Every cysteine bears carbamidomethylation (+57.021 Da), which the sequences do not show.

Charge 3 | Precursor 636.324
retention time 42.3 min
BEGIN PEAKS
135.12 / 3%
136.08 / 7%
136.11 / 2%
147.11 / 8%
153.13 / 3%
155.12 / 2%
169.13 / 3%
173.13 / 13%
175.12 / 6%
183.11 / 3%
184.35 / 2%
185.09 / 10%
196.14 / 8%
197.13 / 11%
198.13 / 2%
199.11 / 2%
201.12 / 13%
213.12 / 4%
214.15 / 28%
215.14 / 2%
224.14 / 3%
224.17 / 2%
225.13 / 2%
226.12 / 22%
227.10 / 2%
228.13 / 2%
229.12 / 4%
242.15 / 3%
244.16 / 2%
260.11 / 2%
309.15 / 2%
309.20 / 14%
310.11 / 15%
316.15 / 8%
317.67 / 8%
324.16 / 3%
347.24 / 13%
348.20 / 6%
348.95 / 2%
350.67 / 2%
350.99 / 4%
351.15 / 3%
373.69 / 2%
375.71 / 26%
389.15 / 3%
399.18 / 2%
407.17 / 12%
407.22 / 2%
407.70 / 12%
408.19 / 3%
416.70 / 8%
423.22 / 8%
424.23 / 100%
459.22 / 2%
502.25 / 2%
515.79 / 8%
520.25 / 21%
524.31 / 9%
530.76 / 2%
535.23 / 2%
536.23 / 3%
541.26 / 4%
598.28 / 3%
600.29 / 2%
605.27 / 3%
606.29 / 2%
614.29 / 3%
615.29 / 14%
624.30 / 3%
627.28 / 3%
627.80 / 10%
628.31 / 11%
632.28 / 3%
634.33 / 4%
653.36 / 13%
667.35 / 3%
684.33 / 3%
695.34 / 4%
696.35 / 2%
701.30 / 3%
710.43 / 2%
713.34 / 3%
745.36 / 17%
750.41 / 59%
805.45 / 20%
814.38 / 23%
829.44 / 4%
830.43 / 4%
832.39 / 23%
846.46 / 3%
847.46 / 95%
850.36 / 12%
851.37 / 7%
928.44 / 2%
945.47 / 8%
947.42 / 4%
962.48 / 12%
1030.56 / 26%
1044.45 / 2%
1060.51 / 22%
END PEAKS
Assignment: IPHGDPQSLDPPEVSNAK(+6)
Conf.: secure
Other contenders: none
Elemental formula: C76[13C]6H129N23O29 | Theoretical neutral mass: 1905.9528 Da | Explained intensity: 65% | Bonds covered: 13 of 17 | Source protein: A-type potassium channel modulatory protein DPP6 (Dpp6, Q9Z218) | Protein positions: 163-180 | Organism: Mus musculus | Neutral mass: 1905.950 Da
Fragment matches: [(153.13, "y_1+"), (224.17, "y_2+"), (213.12, "y_4++"), (524.31, "y_5+"), (653.36, "y_6+"), (750.41, "y_7+"), (375.71, "y_7++"), (847.46, "y_8+"), (424.23, "y_8++"), (962.48, "y_9+"), (348.20, "b_3+"), (520.25, "b_5+"), (309.15, "b_6++"), (745.36, "b_7+"), (832.39, "b_8+"), (416.70, "b_8++"), (945.47, "b_9+"), (1060.51, "b_10+"), (530.76, "b_10++"), (135.12, "y_1-H2O+"), (136.11, "y_1-NH3+"), (829.44, "y_8-H2O+"), (830.43, "y_8-NH3+"), (502.25, "b_5-H2O+"), (814.38, "b_8-H2O+"), (407.70, "b_8-H2O++"), (408.19, "b_8-NH3++"), (928.44, "b_9-NH3+"), (173.13, "int. SL-CO"), (183.11, "int. SL-H2O"), (199.11, "int. PE-CO"), (201.12, "int. SL"), (226.12, "int. PQ"), (227.10, "int. PE"), (229.12, "int. LD"), (310.11, "int. HGD"), (316.15, "int. SLD"), (324.16, "int. PPE"), (407.17, "int. PHGD"), (423.22, "int. LDPP"), (541.26, "int. PQSLD"), (598.28, "int. PEVSNA"), (624.30, "int. PPEVSN"), (632.28, "int. PHGDPQ")]

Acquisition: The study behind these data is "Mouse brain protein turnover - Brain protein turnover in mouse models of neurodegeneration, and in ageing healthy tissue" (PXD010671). The sample originates from Mus musculus. Conditions of this sample: medium: heavy lysine (13C6-lysine) diet. Cleavage enzyme: trypsin. Measured on Q Exactive (HCD).